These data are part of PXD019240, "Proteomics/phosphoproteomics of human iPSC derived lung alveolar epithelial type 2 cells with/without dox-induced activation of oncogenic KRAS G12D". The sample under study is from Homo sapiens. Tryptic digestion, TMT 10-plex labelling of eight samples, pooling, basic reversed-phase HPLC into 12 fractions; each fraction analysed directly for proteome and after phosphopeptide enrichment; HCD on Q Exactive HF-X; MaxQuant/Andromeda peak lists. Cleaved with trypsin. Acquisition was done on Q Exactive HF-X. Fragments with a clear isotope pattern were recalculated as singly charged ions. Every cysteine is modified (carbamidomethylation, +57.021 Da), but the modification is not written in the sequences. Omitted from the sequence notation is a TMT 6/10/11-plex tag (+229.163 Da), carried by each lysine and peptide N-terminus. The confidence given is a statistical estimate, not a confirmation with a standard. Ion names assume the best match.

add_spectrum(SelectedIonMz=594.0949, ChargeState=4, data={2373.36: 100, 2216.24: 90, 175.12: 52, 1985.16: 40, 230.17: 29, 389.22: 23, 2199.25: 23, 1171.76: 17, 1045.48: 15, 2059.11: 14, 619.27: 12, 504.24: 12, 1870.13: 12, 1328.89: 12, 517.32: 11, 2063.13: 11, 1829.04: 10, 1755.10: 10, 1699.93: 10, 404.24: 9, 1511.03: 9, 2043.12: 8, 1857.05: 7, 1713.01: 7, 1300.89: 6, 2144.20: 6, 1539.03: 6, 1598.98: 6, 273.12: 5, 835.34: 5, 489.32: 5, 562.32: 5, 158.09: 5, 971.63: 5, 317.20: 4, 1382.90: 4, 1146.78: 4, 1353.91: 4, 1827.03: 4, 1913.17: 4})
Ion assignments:
175.12 y(1) +R
389.22 y(3) +VD
504.24 y(4) +D
619.27 y(5) +D
835.34 y(7) +TD
1045.48 y(9) +PI
1857.05 y(12) +PKK
317.20 b(1) +S
404.24 b(2) +S
517.32 b(3) +L
971.63 b(5) +PK
1328.89 b(6) +K
1539.03 b(8) +PI
1755.10 b(10) +TD
1870.13 b(11) +D
1985.16 b(12) +D
2199.25 b(14) +VD
158.09 y(1)-NH3
273.12 y(2)-NH3
489.32 a(3)
1300.89 a(6)
1511.03 a(8)
2373.36 parent
230.17 intact tag
Best match: SSLPKKPITDDDVDR
Probability correct: 99%
Runners-up: n/a
Modifications: only the fixed ones | Formula: C95[13C]12H180N23[15N]3O33 | Mass error: -0.6 ppm | Bonds covered: 10 of 14 | From protein: Coatomer subunit beta (COPB1, P53618) | Residues: 598-612 | Protein's organism: Homo sapiens